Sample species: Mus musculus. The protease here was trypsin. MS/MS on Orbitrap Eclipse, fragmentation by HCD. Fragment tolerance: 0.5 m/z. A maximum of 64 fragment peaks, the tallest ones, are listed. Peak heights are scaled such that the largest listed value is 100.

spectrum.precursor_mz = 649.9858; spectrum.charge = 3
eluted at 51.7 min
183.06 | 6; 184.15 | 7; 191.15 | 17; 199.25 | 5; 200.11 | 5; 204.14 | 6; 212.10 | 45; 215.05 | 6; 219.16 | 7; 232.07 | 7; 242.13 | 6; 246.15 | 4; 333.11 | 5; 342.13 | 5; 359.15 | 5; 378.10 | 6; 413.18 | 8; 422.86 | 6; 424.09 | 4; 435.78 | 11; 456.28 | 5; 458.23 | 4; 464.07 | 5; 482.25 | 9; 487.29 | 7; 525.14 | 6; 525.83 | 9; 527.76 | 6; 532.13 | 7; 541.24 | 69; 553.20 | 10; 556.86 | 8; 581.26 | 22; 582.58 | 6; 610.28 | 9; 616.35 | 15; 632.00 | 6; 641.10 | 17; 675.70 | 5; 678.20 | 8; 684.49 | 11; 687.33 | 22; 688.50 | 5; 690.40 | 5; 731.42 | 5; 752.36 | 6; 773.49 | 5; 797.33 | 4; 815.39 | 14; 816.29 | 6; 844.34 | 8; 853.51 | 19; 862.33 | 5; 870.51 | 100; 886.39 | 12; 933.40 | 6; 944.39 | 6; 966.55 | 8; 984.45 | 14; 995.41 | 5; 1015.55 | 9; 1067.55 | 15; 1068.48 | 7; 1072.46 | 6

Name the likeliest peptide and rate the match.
{"PAPDEAPPSAEAQAEQLAR": "near certain, 99%"}

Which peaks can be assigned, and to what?
191.15 [b4++] | 246.15 [y2] | 342.13 [y3-NH3] | 359.15 [y3] | 482.25 [a5] | 487.29 [y4] | 553.20 [a6] | 581.26 [b6] | 616.35 [y5] | 678.20 [b7] | 684.49 [y13++] | 687.33 [y6] | 688.50 [y6 M+1] | 731.42 [b15++] | 797.33 [y7-H2O] | 815.39 [y7] | 816.29 [y7 M+1] | 844.34 [b9-H2O] | 862.33 [b9] | 886.39 [y8] | 933.40 [b10] | 1015.55 [y9]

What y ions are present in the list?
y2, y3, y4, y5, y6, y7, y8, y9 and y13.

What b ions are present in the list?
b4, b6, b7, b9, b10 and b15.

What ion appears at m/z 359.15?
The ion y3 accounts for m/z 359.15: the last 3 residues (LAR), charge 1+.